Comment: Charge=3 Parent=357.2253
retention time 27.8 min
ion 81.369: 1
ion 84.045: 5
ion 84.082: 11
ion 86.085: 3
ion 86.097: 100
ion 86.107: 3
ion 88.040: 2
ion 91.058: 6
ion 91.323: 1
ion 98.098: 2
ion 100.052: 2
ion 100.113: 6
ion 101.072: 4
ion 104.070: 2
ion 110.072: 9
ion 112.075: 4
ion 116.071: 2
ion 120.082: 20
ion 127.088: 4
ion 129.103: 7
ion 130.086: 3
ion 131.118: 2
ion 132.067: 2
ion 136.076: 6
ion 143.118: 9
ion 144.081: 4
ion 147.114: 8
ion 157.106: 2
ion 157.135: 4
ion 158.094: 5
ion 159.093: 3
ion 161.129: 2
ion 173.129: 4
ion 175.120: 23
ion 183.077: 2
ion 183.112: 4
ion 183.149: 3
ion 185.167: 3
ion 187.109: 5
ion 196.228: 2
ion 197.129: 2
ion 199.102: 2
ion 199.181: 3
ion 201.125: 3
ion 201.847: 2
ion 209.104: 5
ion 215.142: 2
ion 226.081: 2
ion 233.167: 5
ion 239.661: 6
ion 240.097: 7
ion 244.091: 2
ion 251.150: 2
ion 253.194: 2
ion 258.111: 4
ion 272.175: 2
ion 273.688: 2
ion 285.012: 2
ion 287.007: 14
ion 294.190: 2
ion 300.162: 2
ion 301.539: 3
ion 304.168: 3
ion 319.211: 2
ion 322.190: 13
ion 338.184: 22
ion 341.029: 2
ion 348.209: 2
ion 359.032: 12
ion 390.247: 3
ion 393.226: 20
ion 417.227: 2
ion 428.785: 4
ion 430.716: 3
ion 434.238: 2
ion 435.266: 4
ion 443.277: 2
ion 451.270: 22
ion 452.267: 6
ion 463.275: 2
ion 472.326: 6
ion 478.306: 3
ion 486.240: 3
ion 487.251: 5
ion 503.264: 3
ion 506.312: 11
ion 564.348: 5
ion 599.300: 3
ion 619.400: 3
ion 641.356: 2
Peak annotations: Imm-L/I 86.097, y1 175.120, y2 338.184, y3 451.270, b4 393.226, b3 322.190, b5 506.312, Imm-H 110.072, Imm-Y 136.076, y1-NH3 158.094, int HA 209.104, y4 564.348, a2 157.135, b6 619.400, y3-NH3 434.238, int IH 251.150, y7(2+) 443.277, a3 294.190
Top candidate: AIHAILLYR
Match confidence: near certain
Modified residues: none
Precursor error: +9.0 ppm
Intensity explained: 48%
Bonds covered: 7 of 8
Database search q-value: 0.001
From protein: Carnitine O-palmitoyltransferase 1, liver isoform (CPT1A, P50416)
Location: 275-283
Cleavage: one end was not made by the enzyme

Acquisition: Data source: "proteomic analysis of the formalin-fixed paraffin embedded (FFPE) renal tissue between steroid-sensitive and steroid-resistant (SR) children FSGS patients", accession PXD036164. The biological source of the sample is Homo sapiens. The sample: material: kidney biopsy, formalin-fixed paraffin-embedded; clinical group: focal segmental glomerulosclerosis (children). The peptides come from proteins digested with trypsin. The fragmentation method was HCD, and the measurements were made on Q Exactive HF.